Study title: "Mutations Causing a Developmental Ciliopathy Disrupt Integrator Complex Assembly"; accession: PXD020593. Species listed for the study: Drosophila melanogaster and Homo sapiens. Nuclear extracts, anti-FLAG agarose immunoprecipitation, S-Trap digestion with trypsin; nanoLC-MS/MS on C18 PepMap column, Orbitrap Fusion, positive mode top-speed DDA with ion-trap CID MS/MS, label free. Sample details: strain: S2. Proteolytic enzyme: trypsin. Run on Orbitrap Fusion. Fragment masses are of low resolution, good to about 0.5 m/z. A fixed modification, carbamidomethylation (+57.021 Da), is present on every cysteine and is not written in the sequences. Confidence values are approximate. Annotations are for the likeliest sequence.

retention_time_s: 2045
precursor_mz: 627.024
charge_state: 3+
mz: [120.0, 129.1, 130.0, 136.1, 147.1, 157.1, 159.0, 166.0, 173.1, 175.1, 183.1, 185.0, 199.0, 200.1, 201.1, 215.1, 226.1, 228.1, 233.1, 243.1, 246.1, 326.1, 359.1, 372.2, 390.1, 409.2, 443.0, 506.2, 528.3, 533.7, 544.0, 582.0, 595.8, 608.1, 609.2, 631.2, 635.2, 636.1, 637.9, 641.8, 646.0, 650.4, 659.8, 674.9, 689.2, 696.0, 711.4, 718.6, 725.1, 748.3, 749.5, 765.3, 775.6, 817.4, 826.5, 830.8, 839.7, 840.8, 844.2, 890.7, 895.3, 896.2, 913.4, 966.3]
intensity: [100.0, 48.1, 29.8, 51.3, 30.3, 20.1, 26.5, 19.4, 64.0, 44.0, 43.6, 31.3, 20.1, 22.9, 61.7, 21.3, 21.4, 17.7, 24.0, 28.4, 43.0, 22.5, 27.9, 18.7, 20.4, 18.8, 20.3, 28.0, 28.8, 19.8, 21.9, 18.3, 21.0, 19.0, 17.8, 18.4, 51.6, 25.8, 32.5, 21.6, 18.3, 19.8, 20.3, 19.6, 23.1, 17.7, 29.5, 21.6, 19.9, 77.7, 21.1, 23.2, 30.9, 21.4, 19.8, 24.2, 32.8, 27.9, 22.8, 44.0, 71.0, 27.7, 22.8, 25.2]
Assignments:
y1 +K: 147.1
y2 +V: 246.1
y3 +I: 359.1
y4 +F: 506.2
y5 +E: 635.2
y6 +L: 748.3
y7 +F: 895.3
y13^2+: 775.6
y14^2+ +E: 839.7
y15^2+ +T: 890.7
b2 +VT: 201.1
b4 +EL: 443.0
b8: 913.4
b14^2+: 817.4
y1-H2O: 129.1
y2-H2O: 228.1
b2-H2O: 183.1
a2: 173.1
Imm-F: 120.0
y5 iso1: 636.1
y6 iso1: 749.5
y7 iso1: 896.2
Top candidate: VTELNKDLAFLEFIVK
Confidence: 99%
PTMs: none | Theoretical neutral mass: 1878.0503 Da | Matched intensity: 48% | Bond coverage: 12 of 15 | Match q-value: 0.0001 | Neutral mass: 1878.050 Da